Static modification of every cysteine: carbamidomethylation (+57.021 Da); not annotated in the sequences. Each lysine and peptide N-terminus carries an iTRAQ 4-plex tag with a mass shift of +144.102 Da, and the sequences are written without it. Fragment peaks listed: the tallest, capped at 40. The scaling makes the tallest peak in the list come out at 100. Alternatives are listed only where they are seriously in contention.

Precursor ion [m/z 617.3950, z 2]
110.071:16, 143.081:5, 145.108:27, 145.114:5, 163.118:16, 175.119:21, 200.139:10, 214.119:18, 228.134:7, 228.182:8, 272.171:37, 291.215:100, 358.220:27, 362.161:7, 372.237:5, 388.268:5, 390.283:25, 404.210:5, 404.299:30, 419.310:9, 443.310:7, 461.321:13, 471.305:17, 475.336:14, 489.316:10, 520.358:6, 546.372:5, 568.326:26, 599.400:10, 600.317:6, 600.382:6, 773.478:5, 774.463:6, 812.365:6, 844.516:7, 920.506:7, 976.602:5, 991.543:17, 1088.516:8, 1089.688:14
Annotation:
* 291.215 = y_1+ +K
* 390.283 = y_2+ +V
* 461.321 = y_3+ +A
* 976.602 = y_6+ +KEN
* 773.478 = b_4+
* 844.516 = b_5+ +A
* 443.310 = y_3-H2O+
* 145.108 = intact tag
Sequences that fit:
* IKENAVK (prob. 99%)
Mods: only the fixed ones
Theoretical neutral mass: 1232.7818 Da
Share of listed intensity explained: 33%
Bond coverage: 4 of 6
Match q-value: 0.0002
Protein: Aldo-keto reductase family 1 member B7 (Akr1b7, P21300)
Location: 63-69
Measured neutral mass: 1232.775 Da

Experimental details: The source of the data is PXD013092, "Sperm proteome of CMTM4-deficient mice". Sample origin: Mus musculus. Sample conditions: material: sperm; itraq mix: Cmtm4 knockout and wild type. Proteolytic enzyme: trypsin. Spectrometer: Q Exactive.